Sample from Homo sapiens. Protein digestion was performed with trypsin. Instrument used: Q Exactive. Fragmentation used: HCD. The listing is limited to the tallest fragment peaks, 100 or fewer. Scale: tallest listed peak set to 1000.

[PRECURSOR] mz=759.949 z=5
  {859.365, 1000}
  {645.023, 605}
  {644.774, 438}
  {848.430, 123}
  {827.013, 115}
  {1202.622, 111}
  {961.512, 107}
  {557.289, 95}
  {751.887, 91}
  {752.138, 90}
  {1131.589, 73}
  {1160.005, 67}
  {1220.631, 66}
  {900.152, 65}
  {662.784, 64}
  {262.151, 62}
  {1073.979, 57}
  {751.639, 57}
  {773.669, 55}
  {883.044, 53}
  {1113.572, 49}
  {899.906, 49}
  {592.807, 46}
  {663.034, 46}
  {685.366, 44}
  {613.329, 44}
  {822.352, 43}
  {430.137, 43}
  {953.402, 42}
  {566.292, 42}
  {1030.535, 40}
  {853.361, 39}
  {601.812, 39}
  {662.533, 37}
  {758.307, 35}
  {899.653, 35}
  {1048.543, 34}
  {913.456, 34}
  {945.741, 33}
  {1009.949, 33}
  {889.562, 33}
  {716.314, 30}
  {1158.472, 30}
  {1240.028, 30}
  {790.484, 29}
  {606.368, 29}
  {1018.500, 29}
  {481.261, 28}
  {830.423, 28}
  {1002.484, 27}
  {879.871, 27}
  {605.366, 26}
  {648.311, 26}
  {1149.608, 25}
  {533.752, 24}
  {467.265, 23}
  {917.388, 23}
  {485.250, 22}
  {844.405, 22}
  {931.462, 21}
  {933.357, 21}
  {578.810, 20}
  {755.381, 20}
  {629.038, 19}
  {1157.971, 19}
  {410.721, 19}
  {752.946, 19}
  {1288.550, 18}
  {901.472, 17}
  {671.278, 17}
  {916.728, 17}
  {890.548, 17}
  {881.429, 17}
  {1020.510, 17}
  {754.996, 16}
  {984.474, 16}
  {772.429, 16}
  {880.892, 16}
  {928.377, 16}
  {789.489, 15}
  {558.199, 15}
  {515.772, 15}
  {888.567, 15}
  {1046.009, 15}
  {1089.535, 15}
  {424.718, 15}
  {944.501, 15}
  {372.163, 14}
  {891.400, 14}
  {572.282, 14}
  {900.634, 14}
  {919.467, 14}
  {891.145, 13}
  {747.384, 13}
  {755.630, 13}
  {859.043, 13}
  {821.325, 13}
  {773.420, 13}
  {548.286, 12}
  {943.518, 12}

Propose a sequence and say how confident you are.
TVSFHLYISTAPC(cam)GDGALFDKSC(cam)SDRAMESTESR
ID confidence: 0.99

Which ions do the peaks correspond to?
y2 at 262.151; b7^2 at 424.718; int. PC(cam)GD at 430.137; b8^2 at 481.261; int. SFHL at 485.250; b9-H2O^2 at 515.772; y9^2 at 533.752; int. PC(cam)GDGA at 558.199; b10-H2O^2 at 566.292; b5 at 572.282; b11-H2O^2 at 601.812; b6 at 685.366; y19^3 at 716.314; y13^2 at 758.307; y21^3 at 773.669; y14^2 at 822.352; y22^3 at 827.013; b7-H2O at 830.423; b7 at 848.430; y23^3 at 859.365; y15^2 at 879.871; y24^3 at 883.044; y25^3 at 916.728; y26^3 at 945.741; y16^2 at 953.402; b8 at 961.512; y17^2 at 1009.949; b9-H2O at 1030.535; b9 at 1048.543; y19^2 at 1073.979; b10-H2O at 1131.589; y21^2 at 1160.005; b11-H2O at 1202.622; b11 at 1220.631; y22^2 at 1240.028; y23^2 at 1288.550